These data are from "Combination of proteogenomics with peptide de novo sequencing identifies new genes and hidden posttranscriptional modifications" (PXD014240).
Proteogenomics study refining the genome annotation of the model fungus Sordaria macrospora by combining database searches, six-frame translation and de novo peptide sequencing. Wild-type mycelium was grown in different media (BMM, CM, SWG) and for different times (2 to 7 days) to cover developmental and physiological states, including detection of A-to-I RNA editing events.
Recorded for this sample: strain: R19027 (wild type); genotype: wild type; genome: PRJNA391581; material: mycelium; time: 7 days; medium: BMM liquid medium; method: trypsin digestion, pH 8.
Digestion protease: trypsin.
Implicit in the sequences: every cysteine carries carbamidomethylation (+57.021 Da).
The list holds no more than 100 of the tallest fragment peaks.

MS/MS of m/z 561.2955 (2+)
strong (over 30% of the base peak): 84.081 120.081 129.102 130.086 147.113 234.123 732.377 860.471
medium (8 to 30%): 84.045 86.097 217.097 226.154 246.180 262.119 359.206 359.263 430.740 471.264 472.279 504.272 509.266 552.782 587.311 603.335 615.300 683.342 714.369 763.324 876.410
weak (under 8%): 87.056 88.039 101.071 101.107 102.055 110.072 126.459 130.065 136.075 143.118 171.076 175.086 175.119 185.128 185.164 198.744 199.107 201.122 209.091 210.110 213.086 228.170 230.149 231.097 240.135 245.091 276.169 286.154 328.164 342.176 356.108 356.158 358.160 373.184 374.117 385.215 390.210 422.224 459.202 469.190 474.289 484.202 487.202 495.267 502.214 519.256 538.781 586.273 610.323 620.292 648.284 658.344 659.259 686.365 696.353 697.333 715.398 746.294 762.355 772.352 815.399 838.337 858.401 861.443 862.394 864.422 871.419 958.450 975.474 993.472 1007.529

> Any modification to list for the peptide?
No, nothing to report.

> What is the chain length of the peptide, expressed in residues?
Number of residues: 9.

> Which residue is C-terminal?
Lysine, symbol K.

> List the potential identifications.
NFKEEDIVK
Confidence: confident, 99%

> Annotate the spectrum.
m/z 84.045: imm(E-H2O)
m/z 84.081: imm(K-NH3)
m/z 86.097: imm(L/I)
m/z 87.056: a1
m/z 88.039: imm(D)
m/z 101.107: imm(K)
m/z 102.055: imm(E)
m/z 120.081: imm(F)
m/z 129.102: y1-H2O
m/z 130.086: y1-NH3
m/z 147.113: y1
m/z 228.170: y2-H2O
m/z 234.123: a2
m/z 245.091: b2-NH3
m/z 246.180: y2
m/z 262.119: b2
m/z 276.169: internal FK
m/z 356.108: internal EED-H2O
m/z 358.160: internal EDI
m/z 359.263: y3
m/z 373.184: b3-NH3
m/z 374.117: internal EED
m/z 390.210: b3
m/z 422.224: y7-NH3^2
m/z 430.740: y7^2
m/z 474.289: y4
m/z 487.202: internal EEDI
m/z 495.267: y8-H2O^2
m/z 502.214: internal KEED
m/z 504.272: y8^2
m/z 519.256: b4
m/z 552.782: precursor-NH3^2
m/z 603.335: y5
m/z 714.369: y6-H2O
m/z 732.377: y6
m/z 746.294: b6-NH3
m/z 763.324: b6
m/z 858.401: b7-H2O
m/z 860.471: y7
m/z 876.410: b7
m/z 958.450: b8-NH3
m/z 975.474: b8
m/z 1007.529: y8

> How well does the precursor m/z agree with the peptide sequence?
The expected m/z is 561.2955, making the error 0.0 ppm.